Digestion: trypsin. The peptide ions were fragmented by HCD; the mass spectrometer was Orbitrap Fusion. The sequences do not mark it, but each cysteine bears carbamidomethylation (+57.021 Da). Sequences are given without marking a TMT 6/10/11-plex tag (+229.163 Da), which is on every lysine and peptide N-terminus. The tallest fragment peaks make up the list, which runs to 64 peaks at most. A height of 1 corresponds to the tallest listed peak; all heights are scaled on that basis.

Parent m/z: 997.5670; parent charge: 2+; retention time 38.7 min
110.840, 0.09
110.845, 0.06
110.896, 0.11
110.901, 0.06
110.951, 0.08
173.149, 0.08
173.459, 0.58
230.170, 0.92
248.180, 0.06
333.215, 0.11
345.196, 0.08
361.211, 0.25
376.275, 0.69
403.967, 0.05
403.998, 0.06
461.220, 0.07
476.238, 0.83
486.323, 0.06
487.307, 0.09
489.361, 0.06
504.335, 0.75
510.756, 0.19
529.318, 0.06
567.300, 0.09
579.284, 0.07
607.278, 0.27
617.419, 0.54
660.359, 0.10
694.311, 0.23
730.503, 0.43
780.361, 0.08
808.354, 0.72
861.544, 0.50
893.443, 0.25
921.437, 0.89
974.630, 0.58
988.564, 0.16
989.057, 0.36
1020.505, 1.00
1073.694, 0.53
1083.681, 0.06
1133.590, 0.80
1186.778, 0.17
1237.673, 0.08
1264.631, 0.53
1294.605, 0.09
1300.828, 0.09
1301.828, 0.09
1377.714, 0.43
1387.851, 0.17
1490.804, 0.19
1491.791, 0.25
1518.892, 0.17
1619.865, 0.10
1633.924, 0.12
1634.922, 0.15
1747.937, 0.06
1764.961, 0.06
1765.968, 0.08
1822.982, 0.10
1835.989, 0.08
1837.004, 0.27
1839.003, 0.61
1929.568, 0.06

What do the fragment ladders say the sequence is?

Precursor (2+) at m/z 997.5670: neutral mass 1993.119 Da.

y series (read from the C-terminus; start 19.018, water plus a proton):
y1 376.275: +357.257 = K(+229.16)
y2 504.335: +128.060 = Q
y3 617.419: +113.084 = L/I
y4 730.503: +113.084 = L/I
y5 861.544: +131.041 = M
y6 974.630: +113.086 = L/I
y7 1073.694: +99.064 = V
y8 1186.778: +113.084 = L/I
y9 1300.828: +114.050 = N
y10 1387.851: +87.023 = S
y11 1518.892: +131.041 = M
y12 1633.924: +115.032 = D
Interval from the last y ion to the full peptide (MH+): 360.20 = M with the terminal +229.16

b series, read from the N-terminus, beginning at a proton (1.007):
b1 361.211: +360.204 = M with the terminal +229.16
b2 476.238: +115.027 = D
b3 607.278: +131.040 = M
b4 694.311: +87.033 = S
b5 808.354: +114.043 = N
b6 921.437: +113.083 = L/I
b7 1020.505: +99.068 = V
b8 1133.590: +113.085 = L/I
b9 1264.631: +131.041 = M
b10 1377.714: +113.083 = L/I
b11 1490.804: +113.090 = L/I
From the final b ion to the full peptide (MH+, water subtracted): 485.31 = perhaps K(+229.16) + Q (order unknown)

The matched peptide reads MDMSNIVLMLIQK and has a calculated mass of 1993.118 Da. These steps cannot tell L from I.

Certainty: near certain, 99%
Interpreted peaks: intact tag at 230.170 | a1 at 333.215 | b1 at 361.211 | y1 at 376.275 | b2 at 476.238 | y2-H2O at 486.323 | y2-NH3 at 487.307 | y2 at 504.335 | a3 at 579.284 | b3 at 607.278 | y3 at 617.419 | b4 at 694.311 | y4 at 730.503 | a5 at 780.361 | b5 at 808.354 | y5 at 861.544 | a6 at 893.443 | b6 at 921.437 | y6 at 974.630 | prec-H2O^2 at 988.564 | prec-NH3^2 at 989.057 | b7 at 1020.505 | y7 at 1073.694 | b8 at 1133.590 | y8 at 1186.778 | b9 at 1264.631 | y9 at 1300.828 | y9+i at 1301.828 | b10 at 1377.714 | y10 at 1387.851 | b11 at 1490.804 | y11 at 1518.892 | y12 at 1633.924 | y12+i at 1634.922